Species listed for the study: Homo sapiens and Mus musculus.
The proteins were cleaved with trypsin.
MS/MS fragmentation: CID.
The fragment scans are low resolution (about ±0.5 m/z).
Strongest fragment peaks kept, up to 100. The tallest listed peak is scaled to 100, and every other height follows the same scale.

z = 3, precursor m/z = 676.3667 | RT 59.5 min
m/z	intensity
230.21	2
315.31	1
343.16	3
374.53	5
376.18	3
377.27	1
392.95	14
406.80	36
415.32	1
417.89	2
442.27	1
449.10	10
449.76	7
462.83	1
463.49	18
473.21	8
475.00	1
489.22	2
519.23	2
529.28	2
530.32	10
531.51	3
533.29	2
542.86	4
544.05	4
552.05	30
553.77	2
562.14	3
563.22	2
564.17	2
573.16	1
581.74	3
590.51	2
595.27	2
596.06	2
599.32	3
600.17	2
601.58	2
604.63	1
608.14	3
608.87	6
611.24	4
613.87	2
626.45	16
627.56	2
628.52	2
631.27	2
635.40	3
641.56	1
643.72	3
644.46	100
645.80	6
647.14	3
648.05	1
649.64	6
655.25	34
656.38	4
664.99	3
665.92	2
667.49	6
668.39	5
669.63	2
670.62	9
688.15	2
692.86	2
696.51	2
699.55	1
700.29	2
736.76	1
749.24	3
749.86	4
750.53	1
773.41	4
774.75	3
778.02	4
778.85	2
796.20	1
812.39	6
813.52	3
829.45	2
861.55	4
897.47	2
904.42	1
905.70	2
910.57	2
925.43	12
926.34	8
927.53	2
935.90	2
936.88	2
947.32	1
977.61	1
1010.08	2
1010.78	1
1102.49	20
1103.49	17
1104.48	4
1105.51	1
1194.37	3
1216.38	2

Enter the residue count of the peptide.
It has 14 residues.

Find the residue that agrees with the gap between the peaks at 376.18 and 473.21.
A gap of 97.03 fits proline (P), residue mass 97.05.

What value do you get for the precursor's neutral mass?
2026.078 Da, calculated as (m/z − 1.00728) × 3.

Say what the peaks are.
376.18	y1
473.21	y2
530.32	y3
644.46	y4
773.41	y5
1102.49	y8
552.05	y8^2
812.39	b5
406.80	b5^2
925.43	b6
463.49	b6^2
749.24	b11^2
778.02	b12^2
626.45	y4-H2O
599.32	y9-H2O^2
670.62	precursor-H2O^3
531.51	y3 13C
627.56	y4-H2O 13C
813.52	b5 13C
926.34	b6 13C
1103.49	y8 13C

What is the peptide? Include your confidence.
(+229.16)-GQM(+15.99)LHIPTMENGPK(+229.16)
Match confidence: secure, 99%